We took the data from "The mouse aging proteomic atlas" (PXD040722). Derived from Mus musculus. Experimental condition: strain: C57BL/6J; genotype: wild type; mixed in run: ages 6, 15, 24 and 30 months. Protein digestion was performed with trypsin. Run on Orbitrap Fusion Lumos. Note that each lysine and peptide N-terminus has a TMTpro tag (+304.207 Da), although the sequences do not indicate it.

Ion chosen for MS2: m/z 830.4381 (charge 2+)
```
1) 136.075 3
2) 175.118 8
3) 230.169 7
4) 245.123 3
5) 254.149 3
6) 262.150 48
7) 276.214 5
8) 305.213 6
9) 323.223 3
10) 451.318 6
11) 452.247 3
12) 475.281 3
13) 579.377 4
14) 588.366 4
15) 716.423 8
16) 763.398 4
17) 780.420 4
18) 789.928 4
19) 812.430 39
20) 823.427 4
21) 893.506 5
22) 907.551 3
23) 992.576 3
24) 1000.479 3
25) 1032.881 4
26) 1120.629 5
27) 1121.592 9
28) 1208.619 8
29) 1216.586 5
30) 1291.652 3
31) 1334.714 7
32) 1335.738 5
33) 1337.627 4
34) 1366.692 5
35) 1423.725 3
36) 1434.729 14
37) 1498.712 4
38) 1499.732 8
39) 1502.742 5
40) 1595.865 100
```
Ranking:
* M[Oxidation]SLQLYQVDSR (confidence 0.99)
Chemical formula: C65[13C]7H119N17[15N]2O23S | Monoisotopic mass: 1658.8622 Da | Share of listed intensity explained: 35% | Bond coverage: 6 of 10 | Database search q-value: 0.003 | Protein: 5'-AMP-activated protein kinase catalytic subunit alpha-1 (Prkaa1, Q5EG47) | Taxon: Mus musculus | Precursor neutral mass: 1658.862 Da | Order taken from the database: L3-Q4, Y6-D9
Matched peaks: 262.15 [y2]; 1121.59 [y9]; 175.12 [y1]; 716.42 [b4-CH4SO]; 1208.62 [y10]; 1334.71 [b9-CH4SO]; 305.21 [cleaved tag]; 893.51 [b5]; 1120.63 [b7-CH4SO]; 588.37 [b3-CH4SO]; 780.42 [b4]; 763.40 [b4-NH3]; 136.08 [imm Y]; 245.12 [y2-NH3]; 452.25 [b1]; 475.28 [b2-CH4SO]